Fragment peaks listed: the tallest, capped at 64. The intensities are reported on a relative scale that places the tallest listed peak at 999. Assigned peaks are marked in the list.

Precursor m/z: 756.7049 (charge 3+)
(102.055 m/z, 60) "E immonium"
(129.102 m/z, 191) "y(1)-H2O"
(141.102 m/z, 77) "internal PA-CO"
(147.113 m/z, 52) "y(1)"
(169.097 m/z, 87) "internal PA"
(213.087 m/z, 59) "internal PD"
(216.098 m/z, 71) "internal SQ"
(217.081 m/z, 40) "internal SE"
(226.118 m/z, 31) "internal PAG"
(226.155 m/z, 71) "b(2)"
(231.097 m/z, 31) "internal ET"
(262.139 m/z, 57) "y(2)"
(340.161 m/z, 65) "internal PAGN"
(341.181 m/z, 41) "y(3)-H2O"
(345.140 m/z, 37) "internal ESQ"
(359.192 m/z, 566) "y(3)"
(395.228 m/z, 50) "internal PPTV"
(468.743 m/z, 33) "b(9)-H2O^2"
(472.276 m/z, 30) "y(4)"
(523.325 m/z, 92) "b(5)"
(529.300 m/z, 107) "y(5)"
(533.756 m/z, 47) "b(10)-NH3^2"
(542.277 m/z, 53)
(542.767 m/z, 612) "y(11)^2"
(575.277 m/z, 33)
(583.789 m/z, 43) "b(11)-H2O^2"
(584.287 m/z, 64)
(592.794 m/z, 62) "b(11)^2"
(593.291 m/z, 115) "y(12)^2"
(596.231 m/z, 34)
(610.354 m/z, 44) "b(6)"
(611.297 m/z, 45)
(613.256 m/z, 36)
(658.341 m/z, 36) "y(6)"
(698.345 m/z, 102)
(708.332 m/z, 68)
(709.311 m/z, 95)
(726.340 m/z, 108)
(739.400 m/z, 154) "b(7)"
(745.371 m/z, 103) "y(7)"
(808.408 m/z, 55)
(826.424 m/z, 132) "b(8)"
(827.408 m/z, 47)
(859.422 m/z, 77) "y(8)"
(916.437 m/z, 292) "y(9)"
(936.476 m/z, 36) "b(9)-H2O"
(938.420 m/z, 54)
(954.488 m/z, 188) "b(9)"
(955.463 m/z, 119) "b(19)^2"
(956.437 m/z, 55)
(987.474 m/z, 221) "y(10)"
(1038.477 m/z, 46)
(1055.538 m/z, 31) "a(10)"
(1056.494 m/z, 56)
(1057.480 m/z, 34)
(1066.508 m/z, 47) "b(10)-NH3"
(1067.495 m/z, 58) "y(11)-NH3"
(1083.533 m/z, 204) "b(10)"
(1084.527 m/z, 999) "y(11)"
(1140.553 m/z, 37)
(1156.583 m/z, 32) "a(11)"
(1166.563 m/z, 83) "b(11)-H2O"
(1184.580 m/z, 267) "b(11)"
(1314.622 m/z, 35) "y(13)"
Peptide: KPPTVSESQETPAGNSEGLPDK
Confidence: confident, 99%
Other contenders: none
Mods: none
Molecular formula: C95H154N26O38
Error: +0.5 ppm
Bond coverage: 18 of 21
Measured neutral mass: 2267.093 Da

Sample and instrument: The sample: run type: standard. The method of fragmentation was HCD. Material: synthetic peptides.